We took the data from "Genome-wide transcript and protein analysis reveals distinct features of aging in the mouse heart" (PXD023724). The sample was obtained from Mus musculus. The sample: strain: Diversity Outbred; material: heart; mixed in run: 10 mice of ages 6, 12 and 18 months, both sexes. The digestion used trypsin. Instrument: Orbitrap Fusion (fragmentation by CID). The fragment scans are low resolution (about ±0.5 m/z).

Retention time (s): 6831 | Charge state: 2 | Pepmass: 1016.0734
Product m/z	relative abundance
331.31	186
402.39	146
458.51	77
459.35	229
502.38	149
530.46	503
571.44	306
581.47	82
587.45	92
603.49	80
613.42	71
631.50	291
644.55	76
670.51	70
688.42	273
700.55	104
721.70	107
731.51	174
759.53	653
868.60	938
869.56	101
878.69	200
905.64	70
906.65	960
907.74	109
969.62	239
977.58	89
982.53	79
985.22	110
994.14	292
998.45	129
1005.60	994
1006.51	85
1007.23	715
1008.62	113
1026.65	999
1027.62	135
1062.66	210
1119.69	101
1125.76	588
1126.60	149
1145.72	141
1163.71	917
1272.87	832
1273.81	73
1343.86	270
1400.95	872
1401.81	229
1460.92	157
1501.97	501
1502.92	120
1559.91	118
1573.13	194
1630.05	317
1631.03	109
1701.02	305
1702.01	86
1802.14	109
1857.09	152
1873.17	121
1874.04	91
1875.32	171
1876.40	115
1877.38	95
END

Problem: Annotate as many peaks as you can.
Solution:
mz,ion
571.44,y_5
700.55,y_6 +E
868.60,y_8 +PA
969.62,y_9 +T
1026.65,y_10 +G
1125.76,y_11 +V
1272.87,y_12 +F
1343.86,y_13 +A
1400.95,y_14 +G
1501.97,y_15 +T
1573.13,y_16 +A
1630.05,y_17 +G
1701.02,y_18 +A
331.31,b_1 +[+229.1629]-T
402.39,b_2 +A
459.35,b_3 +G
530.46,b_4 +A
631.50,b_5 +T
688.42,b_6 +G
759.53,b_7 +A
906.65,b_8 +F
1005.60,b_9 +V
1062.66,b_10 +G
1163.71,b_11 +T
1460.92,b_14 +PAE
1559.91,b_15 +V
1857.09,b_18 +ALI
1008.62,y_10-H2O
613.42,b_5-H2O
670.51,b_6-H2O
1145.72,b_11-H2O
502.38,a_4
603.49,a_5
731.51,a_7
1007.23,parent-H2O^2
869.56,y_8 M+1
907.74,b_8 M+1
1006.51,b_9 M+1
1027.62,y_10 M+1
1126.60,y_11 M+1
1273.81,y_12 M+1
1401.81,y_14 M+1
1502.92,y_15 M+1
1702.01,y_18 M+1

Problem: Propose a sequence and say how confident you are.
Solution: [+229.1629]-TAGATGAFVGTPAEVALIR
ID confidence: 99%
Next best: none close

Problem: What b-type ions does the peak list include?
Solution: b1, b2, b3, b4, b5, b6, b7, b8, b9, b10, b11, b14, b15 and b18.

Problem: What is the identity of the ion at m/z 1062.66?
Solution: m/z 1062.66: b_10, the first 10 residues (TAGATGAFVG), charge 1+.